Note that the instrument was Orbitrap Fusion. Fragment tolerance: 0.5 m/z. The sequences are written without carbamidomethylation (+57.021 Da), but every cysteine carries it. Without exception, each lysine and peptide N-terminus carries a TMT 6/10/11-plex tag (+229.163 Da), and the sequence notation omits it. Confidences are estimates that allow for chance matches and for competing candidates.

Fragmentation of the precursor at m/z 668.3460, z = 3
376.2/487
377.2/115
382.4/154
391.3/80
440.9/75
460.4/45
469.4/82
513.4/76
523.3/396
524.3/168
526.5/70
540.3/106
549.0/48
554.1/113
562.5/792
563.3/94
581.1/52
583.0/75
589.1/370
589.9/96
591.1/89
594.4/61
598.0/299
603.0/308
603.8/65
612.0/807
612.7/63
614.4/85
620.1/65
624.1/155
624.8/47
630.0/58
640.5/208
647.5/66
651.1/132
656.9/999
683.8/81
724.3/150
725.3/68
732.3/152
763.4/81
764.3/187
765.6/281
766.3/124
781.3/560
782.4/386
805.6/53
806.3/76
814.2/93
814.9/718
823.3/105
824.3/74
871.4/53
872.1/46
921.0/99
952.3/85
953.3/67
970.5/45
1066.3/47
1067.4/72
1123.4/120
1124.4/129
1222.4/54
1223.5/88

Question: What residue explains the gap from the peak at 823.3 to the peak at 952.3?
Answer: A difference of 129.0 is observed; it matches glutamate (E), residue mass 129.0.

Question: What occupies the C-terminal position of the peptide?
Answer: Lysine (K).

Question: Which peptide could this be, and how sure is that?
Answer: ALS(ph)LEENGVGSNFK, confident

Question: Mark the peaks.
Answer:
376.2: y1
523.3: y2
724.3: y4
781.3: y5
391.3: y5++
440.9: y6++
469.4: y7++
526.5: y8++
581.1: b3
823.3: b5
952.3: b6
1066.3: b7
1123.4: b8
562.5: b8++
1222.4: b9
612.0: b9++
640.5: b10++
683.8: b11++
814.9: b13++
763.4: y5-H2O
764.3: y5-NH3
513.4: b8-H3PO4++
603.0: b9-H2O++
765.6: b13-H3PO4++
591.1: b10-H3PO4++ or y9++
377.2: y1 iso1
524.3: y2 iso1

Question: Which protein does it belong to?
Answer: Dedicator of cytokinesis protein 8 (DOCK8, Q8NF50), residues 449 to 462.

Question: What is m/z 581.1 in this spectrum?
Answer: The signal at m/z 581.1 is annotated b3: the first 3 residues (ALS), charge 1+.

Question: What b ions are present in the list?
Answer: b3, b5, b6, b7, b8, b9, b10, b11 and b13.